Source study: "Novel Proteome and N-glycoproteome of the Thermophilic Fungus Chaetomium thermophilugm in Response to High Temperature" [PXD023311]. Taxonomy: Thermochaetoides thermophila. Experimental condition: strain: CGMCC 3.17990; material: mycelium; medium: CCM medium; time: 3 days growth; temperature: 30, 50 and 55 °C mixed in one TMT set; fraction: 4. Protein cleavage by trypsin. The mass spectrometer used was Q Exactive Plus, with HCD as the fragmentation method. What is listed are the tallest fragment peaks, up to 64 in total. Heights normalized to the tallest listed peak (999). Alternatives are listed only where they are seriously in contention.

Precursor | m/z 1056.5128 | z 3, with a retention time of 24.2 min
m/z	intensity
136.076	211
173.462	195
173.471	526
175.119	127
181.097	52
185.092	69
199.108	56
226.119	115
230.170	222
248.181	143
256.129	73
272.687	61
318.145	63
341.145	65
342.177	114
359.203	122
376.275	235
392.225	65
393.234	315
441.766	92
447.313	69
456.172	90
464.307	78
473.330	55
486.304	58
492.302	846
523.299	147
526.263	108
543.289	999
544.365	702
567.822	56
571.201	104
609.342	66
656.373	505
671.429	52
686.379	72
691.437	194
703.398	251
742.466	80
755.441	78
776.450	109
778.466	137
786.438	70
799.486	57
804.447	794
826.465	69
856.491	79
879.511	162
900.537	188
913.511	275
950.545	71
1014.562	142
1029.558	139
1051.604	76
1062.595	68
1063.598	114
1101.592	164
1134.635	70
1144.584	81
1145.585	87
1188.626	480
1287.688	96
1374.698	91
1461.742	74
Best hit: [+229.1629]-YVPNTPQDDDSSSASSVSSTGTVIPSPSR
How sure: very strong
Alternatives: none in contention
Modified residues: a TMT 6/10/11-plex tag on the N-terminus | Elemental formula: C129[13C]4H212N35[15N]O53 | Monoisotopic mass: 3166.5105 Da | Precursor mass error: +1.9 ppm | Bond coverage: 17 of 28 | Protein: Protein phosphatase methylesterase 1 (CTHT_0053880, G0SBK3) | Residues: 49-77 | Species: Chaetomium thermophilum
Fragment annotation:
175.119  y1 +R
359.203  y3 +PS
543.289  y5 +PS
656.373  y6 +I
755.441  y7 +V
856.491  y8 +T
913.511  y9 +G
1014.562  y10 +T
1101.592  y11 +S
1188.626  y12 +S
1287.688  y13 +V
393.234  b1 +[+229.1629]-Y
492.302  b2 +V
703.398  b4 +PN
804.447  b5 +T
1029.558  b7 +PQ
1144.584  b8 +D
342.177  y3-NH3
526.263  y5-NH3
786.438  b5-H2O
464.307  a2
776.450  a5
181.097  internal TP-H2O
185.092  internal PS
199.108  internal TP
226.119  internal PQ
341.145  internal PQD
456.172  internal PQDD
571.201  internal PQDDD
136.076  immonium Y
230.170  tag ion
1145.585  b8+i